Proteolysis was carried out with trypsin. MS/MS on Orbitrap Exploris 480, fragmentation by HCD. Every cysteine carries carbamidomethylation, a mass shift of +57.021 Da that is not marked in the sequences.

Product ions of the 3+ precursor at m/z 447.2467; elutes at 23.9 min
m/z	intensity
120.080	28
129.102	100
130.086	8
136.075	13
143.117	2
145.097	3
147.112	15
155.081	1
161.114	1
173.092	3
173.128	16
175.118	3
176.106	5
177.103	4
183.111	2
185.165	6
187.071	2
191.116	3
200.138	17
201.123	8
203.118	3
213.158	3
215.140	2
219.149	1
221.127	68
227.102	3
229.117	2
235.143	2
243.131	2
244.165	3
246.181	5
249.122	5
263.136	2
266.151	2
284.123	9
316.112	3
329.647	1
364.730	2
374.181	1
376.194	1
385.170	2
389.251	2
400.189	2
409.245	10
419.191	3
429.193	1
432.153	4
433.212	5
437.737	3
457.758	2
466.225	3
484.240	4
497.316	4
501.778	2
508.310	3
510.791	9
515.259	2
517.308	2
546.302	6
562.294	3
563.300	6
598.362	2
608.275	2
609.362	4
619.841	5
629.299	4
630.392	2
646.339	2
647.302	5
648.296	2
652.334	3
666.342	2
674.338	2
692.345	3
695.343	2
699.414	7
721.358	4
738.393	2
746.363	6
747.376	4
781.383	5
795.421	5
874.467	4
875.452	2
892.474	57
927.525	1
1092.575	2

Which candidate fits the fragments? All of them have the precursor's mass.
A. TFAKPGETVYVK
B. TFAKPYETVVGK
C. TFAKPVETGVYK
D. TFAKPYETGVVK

(A)
The number of matched b and y ions is 12 for A, 7 for B, 10 for C and 9 for D.

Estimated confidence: firm, 99%
Peaks accounted for:
120.080	imm. F
129.102	y1-18
130.086	y1-17
136.075	imm. Y
147.112	y1
155.081	PG internal
173.128	TV-28 internal
183.111	TV-18 internal
187.071	GE internal
200.138	AK internal
201.123	TV internal
221.127	a2
235.143	VY-28 internal
246.181	y2
249.122	b2
263.136	VY internal
284.123	PGE internal
385.170	PGET internal
409.245	y3
437.737	y8-18^2
484.240	PGETV internal
501.778	y9-18^2
508.310	y4
510.791	y9^2
546.302	y10^2
609.362	y5
619.841	y11^2
647.302	PGETVY internal
738.393	y6
795.421	y7
874.467	y8-18
875.452	y8-17
892.474	y8